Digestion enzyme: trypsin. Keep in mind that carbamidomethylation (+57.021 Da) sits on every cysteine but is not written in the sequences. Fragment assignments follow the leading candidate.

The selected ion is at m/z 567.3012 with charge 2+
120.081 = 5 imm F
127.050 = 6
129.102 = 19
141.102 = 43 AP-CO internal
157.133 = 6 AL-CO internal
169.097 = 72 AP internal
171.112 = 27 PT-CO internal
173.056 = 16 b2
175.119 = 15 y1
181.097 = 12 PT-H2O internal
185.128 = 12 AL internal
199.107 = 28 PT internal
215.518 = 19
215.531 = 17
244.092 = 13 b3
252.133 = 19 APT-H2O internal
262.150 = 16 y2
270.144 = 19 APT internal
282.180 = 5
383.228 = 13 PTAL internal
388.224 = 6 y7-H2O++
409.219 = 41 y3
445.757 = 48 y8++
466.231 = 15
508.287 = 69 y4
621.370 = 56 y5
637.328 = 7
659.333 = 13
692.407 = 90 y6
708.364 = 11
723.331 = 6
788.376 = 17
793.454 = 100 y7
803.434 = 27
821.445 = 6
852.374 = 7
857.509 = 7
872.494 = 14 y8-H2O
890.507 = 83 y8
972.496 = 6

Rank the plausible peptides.
GDAPTALVFSR (secure, 99%)

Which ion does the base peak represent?
The ion y7 accounts for m/z 793.454: the last 7 residues (TALVFSR), charge 1+.

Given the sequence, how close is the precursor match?
Calculated m/z: 567.3011; error: +0.2 ppm.

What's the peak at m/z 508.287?
Peak at m/z 508.287, assigned y4: the last 4 residues (VFSR), charge 1+.

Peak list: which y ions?
y1, y2, y3, y4, y5, y6, y7 and y8.